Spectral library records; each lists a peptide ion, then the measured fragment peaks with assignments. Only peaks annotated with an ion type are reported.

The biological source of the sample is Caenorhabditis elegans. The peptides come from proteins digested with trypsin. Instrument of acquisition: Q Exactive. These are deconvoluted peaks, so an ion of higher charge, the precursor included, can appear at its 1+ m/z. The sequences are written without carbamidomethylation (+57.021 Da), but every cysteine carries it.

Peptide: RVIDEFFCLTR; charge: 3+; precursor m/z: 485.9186
175.119 17 (y1)
276.168 22 (y2)
389.249 17 (y3)
484.287 53 (b4)
549.281 76 (y4)
613.327 100 (b5)
696.350 60 (y5)
760.397 56 (b6)
Certainty: 0.99

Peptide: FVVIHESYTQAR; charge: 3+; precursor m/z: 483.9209
171.149 3 (internal-VV-CO)
175.119 9 (y1)
199.143 2 (internal-VV)
219.149 57 (a2)
223.155 3 (internal-IH-CO)
239.113 2 (internal-HE-CO)
247.143 10 (b2)
249.097 3 (internal-HE-H2O)
251.150 11 (internal-IH)
267.108 11 (internal-HE)
350.217 9 (internal-VIH)
475.262 3 (y4)
487.226 2 (y8-H2O^2)
593.302 3 (y10-H2O^2)
638.327 11 (y5)
651.839 3 (y11^2)
725.359 35 (y6)
854.398 62 (y7)
991.458 100 (y8)
1104.543 10 (y9)
1203.608 18 (y10)
Certainty: 0.99